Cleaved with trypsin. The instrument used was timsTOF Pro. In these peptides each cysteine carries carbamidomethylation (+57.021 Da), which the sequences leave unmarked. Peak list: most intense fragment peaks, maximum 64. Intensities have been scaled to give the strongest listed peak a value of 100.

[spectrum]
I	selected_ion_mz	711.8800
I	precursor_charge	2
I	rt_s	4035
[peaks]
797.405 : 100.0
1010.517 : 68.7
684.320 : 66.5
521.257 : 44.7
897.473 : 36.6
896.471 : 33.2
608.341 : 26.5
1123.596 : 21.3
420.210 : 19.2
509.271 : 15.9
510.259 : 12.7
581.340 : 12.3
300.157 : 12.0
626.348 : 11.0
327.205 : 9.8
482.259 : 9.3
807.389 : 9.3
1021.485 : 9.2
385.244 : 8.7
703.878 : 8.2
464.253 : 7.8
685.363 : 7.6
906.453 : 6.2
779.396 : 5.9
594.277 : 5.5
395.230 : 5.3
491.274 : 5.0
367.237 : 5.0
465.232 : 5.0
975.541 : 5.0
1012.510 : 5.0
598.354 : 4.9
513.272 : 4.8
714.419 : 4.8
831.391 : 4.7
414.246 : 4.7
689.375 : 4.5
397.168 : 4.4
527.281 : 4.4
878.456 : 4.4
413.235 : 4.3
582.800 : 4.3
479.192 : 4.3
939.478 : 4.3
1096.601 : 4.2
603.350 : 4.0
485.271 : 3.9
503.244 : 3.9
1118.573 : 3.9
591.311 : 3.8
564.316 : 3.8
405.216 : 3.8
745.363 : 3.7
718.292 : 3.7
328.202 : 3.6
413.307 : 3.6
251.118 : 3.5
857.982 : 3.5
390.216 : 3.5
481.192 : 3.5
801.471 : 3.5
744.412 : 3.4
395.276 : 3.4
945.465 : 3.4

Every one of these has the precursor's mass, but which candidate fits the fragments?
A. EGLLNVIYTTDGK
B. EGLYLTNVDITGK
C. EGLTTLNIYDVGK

A, EGLLNVIYTTDGK.

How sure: very strong
Matched peaks: 420.210 y4 | 521.257 y5 | 684.320 y6 | 797.405 y7 | 896.471 y8 | 1010.517 y9 | 1123.596 y10 | 300.157 b3 | 413.235 b4 | 527.281 b5 | 626.348 b6 | 503.244 y5-H2O | 779.396 y7-H2O | 878.456 y8-H2O | 395.230 b4-H2O | 509.271 b5-H2O | 510.259 b5-NH3 | 608.341 b6-H2O | 385.244 a4 | 598.354 a6 | 327.205 LNV internal | 481.192 YTTD internal | 897.473 y8 iso1